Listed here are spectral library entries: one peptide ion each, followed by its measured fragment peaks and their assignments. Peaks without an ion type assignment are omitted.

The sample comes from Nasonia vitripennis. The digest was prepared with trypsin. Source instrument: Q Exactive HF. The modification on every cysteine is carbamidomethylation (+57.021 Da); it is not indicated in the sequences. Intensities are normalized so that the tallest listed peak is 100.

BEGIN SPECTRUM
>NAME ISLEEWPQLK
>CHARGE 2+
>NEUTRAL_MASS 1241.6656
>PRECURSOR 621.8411
Peak m/z	relative abundance	Annotation
86.097	100	immonium L/I
102.055	5	immonium E
129.102	26	y1-H2O
130.086	7	y1-NH3
147.112	13	y1
173.128	44	a2
183.112	6	b2-H2O
201.123	34	b2
215.138	9	internal LE-CO
226.118	6	internal PQ
243.132	9	internal LE
296.195	6	b3-H2O
485.306	30	y4
671.387	12	y5
800.426	11	y6
929.472	15	y7
1042.556	10	y8
1129.585	11	y9
END SPECTRUM
Conf.: 99%

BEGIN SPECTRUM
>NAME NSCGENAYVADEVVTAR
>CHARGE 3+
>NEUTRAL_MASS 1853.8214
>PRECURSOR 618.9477
Peak m/z	relative abundance	Annotation
136.075	100	immonium Y
175.119	23	y1
183.112	9	internal VT-H2O
201.122	9	internal VT
202.082	38	b2
245.076	10	internal DE
347.203	24	y3
446.271	54	y4
545.340	36	y5
674.383	29	y6
716.233	23	b7-NH3
733.254	36	b7
789.407	55	y7
860.445	85	y8
879.290	19	b8-NH3
896.315	14	b8
959.516	33	y9
END SPECTRUM
Conf.: 99%

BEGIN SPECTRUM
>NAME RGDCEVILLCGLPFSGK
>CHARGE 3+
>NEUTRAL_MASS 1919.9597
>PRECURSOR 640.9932
Peak m/z	relative abundance	Annotation
133.043	11	immonium C(cam)
291.165	22	y3
331.141	11	internal LCG
359.151	10	b6^2
415.693	9	b7^2
535.286	100	y5
618.229	35	b5
648.371	11	y6
705.392	46	y7
717.297	77	b6
802.382	18	a7
830.380	97	b7
865.423	63	y8
915.470	15	a8
943.466	65	b8
978.506	31	y9
1056.553	20	b9
1091.594	9	y10
END SPECTRUM
Conf.: 99%

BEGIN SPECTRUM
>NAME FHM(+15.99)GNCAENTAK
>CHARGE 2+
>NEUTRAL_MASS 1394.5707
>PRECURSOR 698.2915
Peak m/z	relative abundance	Annotation
110.071	19	immonium H
129.102	18	y1-H2O
130.086	9	y1-NH3
147.113	17	y1
200.140	3	y2-H2O
218.150	10	y2
257.140	27	a2
285.134	100	b2
301.187	3	y3-H2O
319.200	7	y3
368.170	14	b3-CH4SO
432.170	11	b3
433.239	12	y4
592.758	19	y11-CH4SO^2
624.759	26	y11^2
633.308	5	y6
666.290	41	prec-CH4SO^2
907.391	4	y8
964.405	33	y9
1047.452	47	y10-CH4SO
1111.443	33	y10
END SPECTRUM
Conf.: 99%